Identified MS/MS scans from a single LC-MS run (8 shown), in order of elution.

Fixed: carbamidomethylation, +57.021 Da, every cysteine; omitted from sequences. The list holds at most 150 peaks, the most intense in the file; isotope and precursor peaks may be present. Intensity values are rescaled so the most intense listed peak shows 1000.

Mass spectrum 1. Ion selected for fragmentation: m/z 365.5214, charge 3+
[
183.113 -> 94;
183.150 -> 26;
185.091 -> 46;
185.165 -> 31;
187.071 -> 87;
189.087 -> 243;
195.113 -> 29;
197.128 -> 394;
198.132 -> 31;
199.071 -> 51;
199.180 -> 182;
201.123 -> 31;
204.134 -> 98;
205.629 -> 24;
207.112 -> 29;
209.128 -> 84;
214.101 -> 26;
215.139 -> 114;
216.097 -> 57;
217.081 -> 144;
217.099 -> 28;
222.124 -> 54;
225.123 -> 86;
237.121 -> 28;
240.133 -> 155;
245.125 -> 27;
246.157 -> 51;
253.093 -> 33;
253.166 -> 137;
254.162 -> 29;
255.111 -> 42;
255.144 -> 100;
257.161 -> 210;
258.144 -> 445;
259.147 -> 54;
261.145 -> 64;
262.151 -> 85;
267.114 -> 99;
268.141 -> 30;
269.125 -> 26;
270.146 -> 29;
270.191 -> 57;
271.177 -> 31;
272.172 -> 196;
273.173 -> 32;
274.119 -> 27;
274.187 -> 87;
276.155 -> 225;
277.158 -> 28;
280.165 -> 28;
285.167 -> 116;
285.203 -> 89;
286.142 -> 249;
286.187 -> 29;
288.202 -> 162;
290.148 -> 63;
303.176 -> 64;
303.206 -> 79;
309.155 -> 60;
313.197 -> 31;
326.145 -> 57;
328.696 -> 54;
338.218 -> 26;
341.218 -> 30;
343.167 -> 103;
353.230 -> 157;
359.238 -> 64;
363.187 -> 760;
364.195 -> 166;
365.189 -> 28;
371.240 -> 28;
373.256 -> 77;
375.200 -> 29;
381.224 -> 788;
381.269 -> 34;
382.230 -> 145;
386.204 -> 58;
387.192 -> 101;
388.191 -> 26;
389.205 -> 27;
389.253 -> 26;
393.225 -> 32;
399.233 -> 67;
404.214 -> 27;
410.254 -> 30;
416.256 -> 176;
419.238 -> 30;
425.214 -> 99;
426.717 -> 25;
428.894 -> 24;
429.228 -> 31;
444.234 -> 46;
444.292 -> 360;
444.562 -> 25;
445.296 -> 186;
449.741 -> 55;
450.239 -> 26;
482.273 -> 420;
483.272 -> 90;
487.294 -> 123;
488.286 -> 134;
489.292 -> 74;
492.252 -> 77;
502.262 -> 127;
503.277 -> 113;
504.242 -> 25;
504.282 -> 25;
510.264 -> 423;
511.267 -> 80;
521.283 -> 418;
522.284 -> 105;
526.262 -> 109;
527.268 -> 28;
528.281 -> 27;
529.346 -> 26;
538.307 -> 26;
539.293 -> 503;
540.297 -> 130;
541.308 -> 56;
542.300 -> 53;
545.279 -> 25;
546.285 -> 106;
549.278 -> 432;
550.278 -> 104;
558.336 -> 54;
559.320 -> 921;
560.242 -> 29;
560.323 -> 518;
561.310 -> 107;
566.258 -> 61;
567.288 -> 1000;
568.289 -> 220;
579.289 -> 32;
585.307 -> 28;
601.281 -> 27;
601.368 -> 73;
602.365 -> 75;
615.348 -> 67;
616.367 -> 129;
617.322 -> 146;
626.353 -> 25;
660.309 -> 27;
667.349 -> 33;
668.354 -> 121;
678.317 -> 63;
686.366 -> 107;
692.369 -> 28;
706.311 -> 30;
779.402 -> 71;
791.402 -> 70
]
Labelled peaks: 215.139 [a2], 225.123 [b2-H2O], 258.144 [y2-H2O], 259.147 [y2-H2O isotope], 276.155 [y2], 277.158 [y2 isotope], 363.187 [y3], 371.240 [a3], 381.224 [b3-H2O], 382.230 [b3-H2O isotope], 399.233 [b3], 426.717 [y7++], 492.252 [y4-H2O], 528.281 [b4], 567.288 [b5-H2O], 568.289 [b5-H2O isotope], 585.307 [b5], 678.317 [y6-H2O]
Best match: ELREGFSEK
Match confidence: very high
Theoretical neutral mass: 1093.5404 Da
Source protein: Cytoplasmic dynein 2 heavy chain 1 (LMXM_27_1750, E9AZ75)
Observed mass: 1093.542 Da

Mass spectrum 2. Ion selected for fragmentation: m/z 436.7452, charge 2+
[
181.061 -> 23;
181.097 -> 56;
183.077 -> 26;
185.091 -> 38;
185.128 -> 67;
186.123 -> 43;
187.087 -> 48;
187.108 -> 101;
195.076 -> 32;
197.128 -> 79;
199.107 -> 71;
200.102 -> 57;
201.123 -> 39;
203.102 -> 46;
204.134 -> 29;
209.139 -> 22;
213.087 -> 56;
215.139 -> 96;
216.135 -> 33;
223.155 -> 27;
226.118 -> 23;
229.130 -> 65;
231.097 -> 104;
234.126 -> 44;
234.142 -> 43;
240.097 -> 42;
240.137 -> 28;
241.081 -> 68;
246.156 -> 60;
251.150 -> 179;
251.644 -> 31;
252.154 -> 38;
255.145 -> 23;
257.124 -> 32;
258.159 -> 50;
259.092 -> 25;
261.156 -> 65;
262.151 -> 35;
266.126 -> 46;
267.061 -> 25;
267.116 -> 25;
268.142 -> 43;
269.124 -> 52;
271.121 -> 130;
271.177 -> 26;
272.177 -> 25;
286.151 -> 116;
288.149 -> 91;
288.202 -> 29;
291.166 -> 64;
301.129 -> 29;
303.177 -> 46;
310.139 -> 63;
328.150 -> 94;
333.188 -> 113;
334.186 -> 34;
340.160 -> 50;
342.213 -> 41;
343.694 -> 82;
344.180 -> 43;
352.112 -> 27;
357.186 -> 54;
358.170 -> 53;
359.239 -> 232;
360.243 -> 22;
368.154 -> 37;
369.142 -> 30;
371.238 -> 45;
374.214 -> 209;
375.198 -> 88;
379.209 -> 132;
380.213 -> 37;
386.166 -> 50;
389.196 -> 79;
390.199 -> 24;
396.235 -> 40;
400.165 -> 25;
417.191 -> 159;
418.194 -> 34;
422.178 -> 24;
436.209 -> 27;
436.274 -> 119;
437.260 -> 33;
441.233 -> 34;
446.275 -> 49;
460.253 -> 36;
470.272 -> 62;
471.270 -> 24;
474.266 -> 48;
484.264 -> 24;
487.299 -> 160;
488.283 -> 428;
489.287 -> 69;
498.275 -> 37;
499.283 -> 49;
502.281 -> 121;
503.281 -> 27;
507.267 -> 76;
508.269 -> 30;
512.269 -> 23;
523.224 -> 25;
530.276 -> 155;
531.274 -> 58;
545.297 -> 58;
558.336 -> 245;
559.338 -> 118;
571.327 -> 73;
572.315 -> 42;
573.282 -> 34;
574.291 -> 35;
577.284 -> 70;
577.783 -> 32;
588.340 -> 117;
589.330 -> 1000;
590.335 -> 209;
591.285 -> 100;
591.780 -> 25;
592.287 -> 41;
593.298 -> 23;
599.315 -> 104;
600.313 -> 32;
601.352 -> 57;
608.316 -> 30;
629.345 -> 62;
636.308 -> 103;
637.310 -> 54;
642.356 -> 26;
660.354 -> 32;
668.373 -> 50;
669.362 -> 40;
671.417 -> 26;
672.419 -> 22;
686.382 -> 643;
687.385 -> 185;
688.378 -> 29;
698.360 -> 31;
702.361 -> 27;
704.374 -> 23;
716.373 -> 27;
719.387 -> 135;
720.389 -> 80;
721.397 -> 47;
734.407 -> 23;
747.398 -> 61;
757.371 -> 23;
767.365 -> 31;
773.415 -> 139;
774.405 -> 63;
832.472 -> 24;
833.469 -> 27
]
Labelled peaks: 187.108 [b2], 229.130 [y2-NH3], 246.156 [y2], 310.139 [int. PTE-H2O], 328.150 [int. PTE], 342.213 [y3-NH3], 343.694 [y6++], 344.180 [int. TEL], 359.239 [y3], 360.243 [y3 isotope], 441.233 [int. PTEL], 470.272 [y4-H2O], 488.283 [y4], 489.287 [y4 isotope], 512.269 [int. PTELA], 589.330 [y5], 590.335 [y5 isotope], 668.373 [y6-H2O], 669.362 [y6-NH3], 686.382 [y6], 687.385 [y6 isotope], 773.415 [y7]
Best match: VSPTELAR
Match confidence: very high
Theoretical neutral mass: 871.4763 Da
Source protein: Uncharacterized protein (LMXM_34_0200, E9B5Q8)
Observed mass: 871.476 Da

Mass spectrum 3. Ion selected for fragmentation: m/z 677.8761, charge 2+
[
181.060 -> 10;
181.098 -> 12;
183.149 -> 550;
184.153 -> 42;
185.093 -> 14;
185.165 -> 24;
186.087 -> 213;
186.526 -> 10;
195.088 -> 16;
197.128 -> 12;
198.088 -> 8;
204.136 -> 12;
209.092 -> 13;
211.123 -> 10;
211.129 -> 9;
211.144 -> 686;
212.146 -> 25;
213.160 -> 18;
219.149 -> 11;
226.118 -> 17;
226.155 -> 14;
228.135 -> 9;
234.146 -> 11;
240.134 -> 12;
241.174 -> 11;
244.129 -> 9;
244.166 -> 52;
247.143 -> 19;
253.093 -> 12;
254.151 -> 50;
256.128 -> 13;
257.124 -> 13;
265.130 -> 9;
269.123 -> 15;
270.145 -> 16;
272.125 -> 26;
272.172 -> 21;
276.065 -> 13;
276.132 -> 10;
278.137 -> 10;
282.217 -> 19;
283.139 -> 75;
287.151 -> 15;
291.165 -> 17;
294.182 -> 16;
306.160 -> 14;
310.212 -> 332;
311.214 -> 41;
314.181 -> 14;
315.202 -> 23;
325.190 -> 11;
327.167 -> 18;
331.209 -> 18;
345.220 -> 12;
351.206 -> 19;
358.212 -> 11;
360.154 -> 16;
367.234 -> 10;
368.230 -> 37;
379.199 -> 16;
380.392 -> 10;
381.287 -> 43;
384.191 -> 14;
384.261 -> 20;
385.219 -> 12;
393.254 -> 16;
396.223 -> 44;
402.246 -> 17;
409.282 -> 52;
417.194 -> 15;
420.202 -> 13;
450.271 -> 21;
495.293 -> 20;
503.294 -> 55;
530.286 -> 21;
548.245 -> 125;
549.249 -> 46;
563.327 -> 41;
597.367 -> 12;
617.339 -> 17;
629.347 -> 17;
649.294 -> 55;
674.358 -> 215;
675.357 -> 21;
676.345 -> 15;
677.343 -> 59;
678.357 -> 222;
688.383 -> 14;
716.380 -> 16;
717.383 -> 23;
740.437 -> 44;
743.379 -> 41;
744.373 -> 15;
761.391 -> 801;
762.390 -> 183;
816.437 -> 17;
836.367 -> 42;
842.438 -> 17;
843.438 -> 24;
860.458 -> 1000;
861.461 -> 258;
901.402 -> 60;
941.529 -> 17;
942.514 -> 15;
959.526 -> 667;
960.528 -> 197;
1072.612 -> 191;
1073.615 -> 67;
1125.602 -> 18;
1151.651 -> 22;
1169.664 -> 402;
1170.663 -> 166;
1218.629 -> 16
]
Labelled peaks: 183.149 [int. PL-CO], 184.153 [int. PL-CO isotope], 185.165 [int. LV-CO], 186.087 [b2], 211.144 [int. PL], 212.146 [int. PL isotope], 213.160 [int. LV], 226.118 [int. QP], 228.135 [int. AGV], 244.129 [int. VSG], 265.130 [b3-H2O], 283.139 [b3], 310.212 [int. PLV], 311.214 [int. PLV isotope], 314.181 [y3-NH3], 331.209 [y3], 360.154 [int. SGNT], 368.230 [a4], 379.199 [b4-NH3], 385.219 [y4-NH3], 396.223 [b4], 402.246 [y4], 409.282 [int. PLVV], 495.293 [b5], 503.294 [y5], 617.339 [y6], 674.358 [y7], 675.357 [y7 isotope], 743.379 [y8-H2O], 761.391 [y8], 762.390 [y8 isotope], 843.438 [y9-NH3], 860.458 [y9], 861.461 [y9 isotope], 959.526 [y10], 960.528 [y10 isotope], 1072.612 [y11], 1073.615 [y11 isotope], 1151.651 [y12-H2O], 1169.664 [y12], 1170.663 [y12 isotope]
Best match: GQPLVVSGNTAGVR
Match confidence: very high
Theoretical neutral mass: 1353.7365 Da
Source protein: Phospholipid/glycerol acyltransferase domain-containing protein (LMXM_09_0490, E9AMQ0)
Observed mass: 1353.738 Da

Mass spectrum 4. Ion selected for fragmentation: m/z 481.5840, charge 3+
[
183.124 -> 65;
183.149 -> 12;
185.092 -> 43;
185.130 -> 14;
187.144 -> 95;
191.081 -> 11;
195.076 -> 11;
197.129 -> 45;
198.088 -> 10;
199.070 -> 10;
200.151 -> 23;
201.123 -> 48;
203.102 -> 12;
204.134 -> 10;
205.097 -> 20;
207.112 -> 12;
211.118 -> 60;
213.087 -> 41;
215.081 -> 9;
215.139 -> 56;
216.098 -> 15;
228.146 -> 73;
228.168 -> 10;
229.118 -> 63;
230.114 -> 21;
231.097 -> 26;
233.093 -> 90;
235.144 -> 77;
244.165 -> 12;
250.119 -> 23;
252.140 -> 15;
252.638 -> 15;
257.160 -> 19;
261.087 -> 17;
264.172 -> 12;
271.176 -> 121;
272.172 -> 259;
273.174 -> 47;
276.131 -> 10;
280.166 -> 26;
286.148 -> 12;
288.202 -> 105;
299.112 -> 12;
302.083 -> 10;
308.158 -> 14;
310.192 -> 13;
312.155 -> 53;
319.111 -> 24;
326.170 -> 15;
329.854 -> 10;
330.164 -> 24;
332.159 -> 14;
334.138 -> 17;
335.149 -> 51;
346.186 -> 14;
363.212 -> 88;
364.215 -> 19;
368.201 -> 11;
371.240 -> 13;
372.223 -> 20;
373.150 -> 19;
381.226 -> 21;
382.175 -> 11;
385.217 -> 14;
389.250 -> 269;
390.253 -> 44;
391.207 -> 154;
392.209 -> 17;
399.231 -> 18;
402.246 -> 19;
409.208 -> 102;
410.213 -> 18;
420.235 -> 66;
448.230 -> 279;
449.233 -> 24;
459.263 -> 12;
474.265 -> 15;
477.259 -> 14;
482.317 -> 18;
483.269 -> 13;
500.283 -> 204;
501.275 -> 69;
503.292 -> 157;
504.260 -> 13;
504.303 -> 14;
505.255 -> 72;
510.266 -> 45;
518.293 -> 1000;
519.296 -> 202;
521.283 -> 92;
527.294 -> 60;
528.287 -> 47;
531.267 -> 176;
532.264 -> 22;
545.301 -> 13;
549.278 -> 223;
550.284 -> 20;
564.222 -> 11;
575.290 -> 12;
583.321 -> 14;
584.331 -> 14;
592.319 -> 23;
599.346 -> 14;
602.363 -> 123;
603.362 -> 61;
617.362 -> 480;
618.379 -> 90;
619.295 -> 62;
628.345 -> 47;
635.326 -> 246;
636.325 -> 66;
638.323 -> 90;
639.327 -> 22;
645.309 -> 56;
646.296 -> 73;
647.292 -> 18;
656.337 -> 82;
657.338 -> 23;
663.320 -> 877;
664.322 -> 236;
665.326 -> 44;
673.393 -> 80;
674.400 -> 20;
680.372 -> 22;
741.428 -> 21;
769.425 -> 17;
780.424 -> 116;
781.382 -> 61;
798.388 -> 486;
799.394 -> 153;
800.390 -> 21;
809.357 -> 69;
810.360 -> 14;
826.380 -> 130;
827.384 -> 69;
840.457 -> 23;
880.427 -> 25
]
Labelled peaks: 187.144 [int. TL-CO], 197.129 [int. TL-H2O], 198.088 [int. TN-H2O], 200.151 [a2], 201.123 [int. VE-CO], 203.102 [int. ET-CO], 211.118 [b2-NH3], 213.087 [int. ET-H2O], 215.139 [int. TL], 216.098 [int. TN], 228.146 [b2], 229.118 [int. VE], 231.097 [int. ET], 271.176 [y2-NH3], 288.202 [y2], 312.155 [int. VET-H2O], 330.164 [int. VET], 363.212 [a3], 364.215 [a3 isotope], 371.240 [y3-H2O], 372.223 [y3-NH3], 389.250 [y3], 390.253 [y3 isotope], 391.207 [b3], 392.209 [b3 isotope], 420.235 [a4], 448.230 [b4], 449.233 [b4 isotope], 500.283 [y4-H2O], 518.293 [y4], 519.296 [y4 isotope], 521.283 [a5], 531.267 [b5-H2O], 549.278 [b5], 550.284 [b5 isotope], 599.346 [y5-H2O], 617.362 [y5], 635.326 [a6], 636.325 [a6 isotope], 645.309 [b6-H2O], 646.296 [b6-NH3], 663.320 [b6], 664.322 [b6 isotope], 665.326 [b6 2nd isotope], 780.424 [y6], 798.388 [a7], 799.394 [a7 isotope], 800.390 [a7 2nd isotope], 809.357 [b7-NH3], 810.360 [b7-NH3 isotope], 826.380 [b7], 827.384 [b7 isotope]
Best match: RAYGTNYVETLR
Match confidence: very high
Theoretical neutral mass: 1441.7314 Da
Source protein: CFA20 domain-containing protein (LMXM_21_0380, E9AV05)
Observed mass: 1441.730 Da
Likely interfering peptide: ELREQLAVTQVR (3+, m/z 481.28): 402.246 [y3], 503.292 [y4], 602.363 [y5], 656.337 [b5], 673.393 [y6], 840.457 [b7]

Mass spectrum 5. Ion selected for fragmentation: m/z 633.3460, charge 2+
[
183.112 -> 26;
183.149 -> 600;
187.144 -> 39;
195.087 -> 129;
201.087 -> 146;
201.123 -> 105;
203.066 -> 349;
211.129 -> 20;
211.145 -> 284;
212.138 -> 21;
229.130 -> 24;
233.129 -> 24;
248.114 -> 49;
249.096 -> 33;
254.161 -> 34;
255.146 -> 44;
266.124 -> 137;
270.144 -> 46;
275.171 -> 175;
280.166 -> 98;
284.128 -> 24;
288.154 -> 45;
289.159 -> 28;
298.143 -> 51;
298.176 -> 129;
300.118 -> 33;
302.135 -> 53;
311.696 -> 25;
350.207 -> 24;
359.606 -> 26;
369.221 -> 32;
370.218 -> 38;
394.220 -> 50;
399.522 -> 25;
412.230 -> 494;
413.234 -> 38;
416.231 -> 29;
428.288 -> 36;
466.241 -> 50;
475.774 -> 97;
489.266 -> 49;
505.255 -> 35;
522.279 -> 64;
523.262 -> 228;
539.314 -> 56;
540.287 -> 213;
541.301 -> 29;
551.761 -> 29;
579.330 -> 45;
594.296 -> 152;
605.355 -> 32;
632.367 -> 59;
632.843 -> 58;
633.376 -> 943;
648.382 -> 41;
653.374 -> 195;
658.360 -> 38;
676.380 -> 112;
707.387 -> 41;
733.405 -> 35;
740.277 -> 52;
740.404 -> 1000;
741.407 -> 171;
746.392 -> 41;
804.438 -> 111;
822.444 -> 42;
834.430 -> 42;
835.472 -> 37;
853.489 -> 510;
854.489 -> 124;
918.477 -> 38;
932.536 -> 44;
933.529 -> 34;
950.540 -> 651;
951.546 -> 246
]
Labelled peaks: 183.149 [int. LP-CO], 195.087 [int. HG], 201.123 [y2-NH3], 203.066 [b2], 211.145 [int. LP], 266.124 [int. QH], 275.171 [y3], 280.166 [int. PLS-H2O], 288.154 [a3], 298.143 [b3-H2O], 298.176 [int. PLS], 394.220 [y4-H2O], 412.230 [y4], 413.234 [y4 isotope], 466.241 [int. SIQH], 475.774 [y9++], 523.262 [y5-NH3], 539.314 [int. PLSIQ], 540.287 [y5], 653.374 [y6], 676.380 [int. PLSIQH], 740.404 [y7], 741.407 [y7 isotope], 835.472 [y8-H2O], 853.489 [y8], 854.489 [y8 isotope], 932.536 [y9-H2O], 950.540 [y9], 951.546 [y9 isotope]
Best match: SDLPLSIQHGAK
Match confidence: very high
Theoretical neutral mass: 1264.6776 Da
Source protein: Uncharacterized protein (LMXM_34_4690, E9B6Z8)
Observed mass: 1264.677 Da

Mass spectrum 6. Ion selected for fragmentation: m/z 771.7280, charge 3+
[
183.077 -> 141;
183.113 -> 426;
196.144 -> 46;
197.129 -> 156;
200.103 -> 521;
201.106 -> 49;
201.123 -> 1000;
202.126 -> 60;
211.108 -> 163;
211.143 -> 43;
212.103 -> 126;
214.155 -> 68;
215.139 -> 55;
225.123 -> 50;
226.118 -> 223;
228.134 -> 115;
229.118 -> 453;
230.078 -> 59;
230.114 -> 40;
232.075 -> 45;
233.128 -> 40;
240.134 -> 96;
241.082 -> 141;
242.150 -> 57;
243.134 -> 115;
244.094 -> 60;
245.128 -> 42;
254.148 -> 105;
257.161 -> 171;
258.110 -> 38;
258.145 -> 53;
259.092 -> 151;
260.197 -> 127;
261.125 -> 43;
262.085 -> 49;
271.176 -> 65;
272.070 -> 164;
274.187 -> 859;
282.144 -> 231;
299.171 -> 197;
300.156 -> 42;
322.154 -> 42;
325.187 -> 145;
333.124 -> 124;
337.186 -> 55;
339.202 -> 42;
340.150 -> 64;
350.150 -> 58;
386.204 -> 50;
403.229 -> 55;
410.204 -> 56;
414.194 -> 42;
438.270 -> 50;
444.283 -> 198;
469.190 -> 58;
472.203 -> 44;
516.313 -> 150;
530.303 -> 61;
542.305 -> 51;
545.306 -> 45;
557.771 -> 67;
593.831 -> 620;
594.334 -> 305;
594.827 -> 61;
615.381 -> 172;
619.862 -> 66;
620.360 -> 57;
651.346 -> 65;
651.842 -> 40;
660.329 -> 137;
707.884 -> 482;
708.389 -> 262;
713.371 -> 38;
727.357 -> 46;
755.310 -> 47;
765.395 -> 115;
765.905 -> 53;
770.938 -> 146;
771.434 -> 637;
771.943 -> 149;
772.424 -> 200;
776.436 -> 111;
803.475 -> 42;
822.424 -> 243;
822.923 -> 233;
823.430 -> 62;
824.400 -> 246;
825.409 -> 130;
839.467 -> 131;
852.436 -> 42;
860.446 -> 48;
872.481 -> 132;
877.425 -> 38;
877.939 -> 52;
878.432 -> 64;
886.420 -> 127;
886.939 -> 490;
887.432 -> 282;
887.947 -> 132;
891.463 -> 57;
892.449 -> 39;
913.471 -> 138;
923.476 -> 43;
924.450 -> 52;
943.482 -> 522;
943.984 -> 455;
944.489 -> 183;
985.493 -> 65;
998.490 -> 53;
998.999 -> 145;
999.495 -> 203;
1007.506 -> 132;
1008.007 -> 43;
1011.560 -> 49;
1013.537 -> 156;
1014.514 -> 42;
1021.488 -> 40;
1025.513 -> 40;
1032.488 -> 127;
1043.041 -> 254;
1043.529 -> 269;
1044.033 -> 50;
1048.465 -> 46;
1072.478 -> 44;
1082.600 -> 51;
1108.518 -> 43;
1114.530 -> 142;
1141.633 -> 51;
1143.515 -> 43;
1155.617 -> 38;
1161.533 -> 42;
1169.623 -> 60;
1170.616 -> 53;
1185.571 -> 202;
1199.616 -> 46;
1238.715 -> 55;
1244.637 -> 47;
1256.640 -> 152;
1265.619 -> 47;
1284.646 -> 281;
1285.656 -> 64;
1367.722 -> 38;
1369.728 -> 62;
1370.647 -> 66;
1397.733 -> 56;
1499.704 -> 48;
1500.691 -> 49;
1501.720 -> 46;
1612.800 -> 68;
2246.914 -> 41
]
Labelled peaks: 200.103 [int. AQ], 201.106 [int. AQ isotope], 201.123 [a2], 202.126 [a2 isotope], 211.108 [b2-H2O], 214.155 [int. QL-CO], 215.139 [int. LE-CO], 225.123 [int. LE-H2O], 229.118 [b2], 230.078 [int. ND], 230.114 [int. QE-CO], 242.150 [int. QL], 243.134 [int. LE], 244.094 [int. EN], 257.161 [y2-NH3], 258.110 [int. QE], 274.187 [y2], 282.144 [b3-H2O], 299.171 [int. VAQ], 300.156 [b3], 386.204 [y3-NH3], 403.229 [y3], 410.204 [b4-H2O], 472.203 [int. LEND], 516.313 [y4], 593.831 [y10++], 594.334 [y10++ isotope], 615.381 [y5], 651.346 [y11++], 651.842 [y11++ isotope], 707.884 [y12++], 708.389 [y12++ isotope], 765.395 [y13++], 822.424 [y14++], 822.923 [y14++ isotope], 823.430 [y14++ 2nd isotope], 872.481 [y7], 877.939 [y15-H2O++], 878.432 [y15-NH3++], 886.939 [y15++], 887.432 [y15++ isotope], 943.482 [y16++], 943.984 [y16++ isotope], 944.489 [y16++ 2nd isotope], 998.999 [y17-NH3++], 999.495 [y17-NH3++ isotope], 1007.506 [y17++], 1008.007 [y17++ isotope], 1011.560 [y8-NH3], 1082.600 [y9-NH3], 1169.623 [y10-NH3], 1284.646 [y11-NH3], 1285.656 [y11-NH3 isotope], 1397.733 [y12-NH3]
Best match: EVAQLENDIDSARQEVIEVR
Match confidence: very high
Theoretical neutral mass: 2312.1608 Da
Source protein: Uncharacterized protein (LMXM_34_0200, E9B5Q8)
Observed mass: 2312.162 Da

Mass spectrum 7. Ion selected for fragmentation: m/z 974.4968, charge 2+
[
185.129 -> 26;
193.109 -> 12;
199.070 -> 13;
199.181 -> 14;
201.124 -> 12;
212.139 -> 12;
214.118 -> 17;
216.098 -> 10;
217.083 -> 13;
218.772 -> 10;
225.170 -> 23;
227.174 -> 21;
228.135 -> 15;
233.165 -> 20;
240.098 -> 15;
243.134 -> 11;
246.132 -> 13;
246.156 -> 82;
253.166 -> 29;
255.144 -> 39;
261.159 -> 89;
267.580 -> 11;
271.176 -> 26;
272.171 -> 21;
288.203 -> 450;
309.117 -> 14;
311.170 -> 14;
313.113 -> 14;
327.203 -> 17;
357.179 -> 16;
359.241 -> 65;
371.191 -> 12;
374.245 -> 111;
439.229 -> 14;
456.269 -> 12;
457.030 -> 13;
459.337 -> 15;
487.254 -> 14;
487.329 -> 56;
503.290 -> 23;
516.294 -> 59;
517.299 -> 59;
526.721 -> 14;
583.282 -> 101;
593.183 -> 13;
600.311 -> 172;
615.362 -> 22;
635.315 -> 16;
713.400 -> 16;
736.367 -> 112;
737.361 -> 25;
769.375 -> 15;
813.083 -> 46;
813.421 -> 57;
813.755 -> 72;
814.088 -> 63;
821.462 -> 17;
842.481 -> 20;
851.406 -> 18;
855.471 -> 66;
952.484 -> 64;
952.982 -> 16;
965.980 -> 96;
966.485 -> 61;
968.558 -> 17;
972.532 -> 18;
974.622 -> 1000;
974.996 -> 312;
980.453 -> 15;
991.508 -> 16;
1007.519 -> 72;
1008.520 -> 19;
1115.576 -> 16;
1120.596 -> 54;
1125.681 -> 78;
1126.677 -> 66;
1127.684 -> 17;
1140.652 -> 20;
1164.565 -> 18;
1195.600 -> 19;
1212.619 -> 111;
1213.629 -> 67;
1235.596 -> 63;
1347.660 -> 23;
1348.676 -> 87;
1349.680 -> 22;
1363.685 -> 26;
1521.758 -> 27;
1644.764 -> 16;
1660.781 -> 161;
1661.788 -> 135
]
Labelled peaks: 185.129 [int. IA], 199.070 [int. TD-H2O], 216.098 [int. NT], 217.083 [int. TD], 228.135 [int. LN], 243.134 [int. IE], 253.166 [b2-NH3], 271.176 [y2-NH3], 288.203 [y2], 371.191 [int. DIAA], 487.254 [y4-NH3], 583.282 [b5-NH3], 600.311 [b5], 635.315 [y5], 713.400 [b6], 736.367 [y6], 851.406 [y7], 855.471 [b8], 965.980 [precursor-NH3++], 966.485 [precursor-NH3++ isotope], 968.558 [b9], 980.453 [y8], 1164.565 [y10], 1195.600 [b11-NH3], 1212.619 [b11], 1213.629 [b11 isotope], 1235.596 [y11], 1348.676 [y12], 1349.680 [y12 isotope], 1660.781 [b15], 1661.788 [b15 isotope]
Best match: RLNTDIAAIEDTMTDLR
Match confidence: very high
Theoretical neutral mass: 1946.9731 Da
Source protein: Uncharacterized protein (LMXM_33_2480, E9B537)
Observed mass: 1946.979 Da

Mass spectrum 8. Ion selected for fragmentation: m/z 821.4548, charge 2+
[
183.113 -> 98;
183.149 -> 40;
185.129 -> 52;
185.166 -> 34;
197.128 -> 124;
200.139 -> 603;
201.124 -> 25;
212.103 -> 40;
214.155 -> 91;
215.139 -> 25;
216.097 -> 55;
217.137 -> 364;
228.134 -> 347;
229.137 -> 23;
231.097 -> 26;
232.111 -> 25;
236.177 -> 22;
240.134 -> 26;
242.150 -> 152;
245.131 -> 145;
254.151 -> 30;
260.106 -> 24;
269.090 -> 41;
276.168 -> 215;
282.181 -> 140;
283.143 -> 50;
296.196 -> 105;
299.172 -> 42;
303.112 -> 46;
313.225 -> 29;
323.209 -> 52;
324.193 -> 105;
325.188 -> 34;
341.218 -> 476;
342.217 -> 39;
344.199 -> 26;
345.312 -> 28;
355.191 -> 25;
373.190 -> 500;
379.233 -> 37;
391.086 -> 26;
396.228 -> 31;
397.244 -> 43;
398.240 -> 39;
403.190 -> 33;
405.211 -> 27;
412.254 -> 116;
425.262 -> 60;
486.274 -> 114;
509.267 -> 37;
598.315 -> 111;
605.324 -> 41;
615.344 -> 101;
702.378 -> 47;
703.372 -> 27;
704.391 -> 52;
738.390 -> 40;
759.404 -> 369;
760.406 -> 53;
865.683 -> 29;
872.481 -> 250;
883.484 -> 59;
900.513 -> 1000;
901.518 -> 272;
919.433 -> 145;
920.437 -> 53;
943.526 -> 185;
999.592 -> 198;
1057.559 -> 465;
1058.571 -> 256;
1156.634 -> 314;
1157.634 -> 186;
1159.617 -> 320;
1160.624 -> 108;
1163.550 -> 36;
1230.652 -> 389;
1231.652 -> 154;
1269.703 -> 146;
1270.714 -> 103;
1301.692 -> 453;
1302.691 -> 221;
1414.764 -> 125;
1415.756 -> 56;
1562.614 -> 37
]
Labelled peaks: 217.137 [a2], 242.150 [int. AIG], 245.131 [b2], 276.168 [y2], 299.172 [int. NAI], 341.218 [int. QLV], 373.190 [b3], 398.240 [int. LVNA], 405.211 [y3], 486.274 [b4], 598.315 [y5-NH3], 615.344 [y5], 702.378 [y6], 759.404 [y7], 760.406 [y7 isotope], 872.481 [y8], 943.526 [y9], 1057.559 [y10], 1058.571 [y10 isotope], 1156.634 [y11], 1157.634 [y11 isotope], 1269.703 [y12], 1270.714 [y12 isotope]
Best match: MIQLVNAIGSPLETR
Match confidence: very high
Theoretical neutral mass: 1640.8920 Da
Source protein: Uncharacterized protein (LMXM_08_1190, E9AMI9)
Observed mass: 1640.895 Da

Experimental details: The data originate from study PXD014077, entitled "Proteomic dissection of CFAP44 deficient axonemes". Sampled organism(s): Leishmania mexicana MHOM/GT/2001/U1103. The study asks how loss of the axonemal protein CFAP44 changes the protein composition of the Leishmania mexicana flagellar axoneme. Flagellar skeletons were purified from CFAP44 knockout promastigotes and the parental Cas9 T7 line and compared by label-free quantitative proteomics. Sample details: strain: MHOM/GT/2001/U1103 Cas9 T7; material: flagellar skeletons (axonemes) of promastigotes; genotype: parental (Cas9 T7); extract: detergent- and salt-insoluble flagellar skeleton fraction. The digesting enzyme was trypsin. Tandem mass spectra were obtained on Q Exactive by means of HCD fragmentation.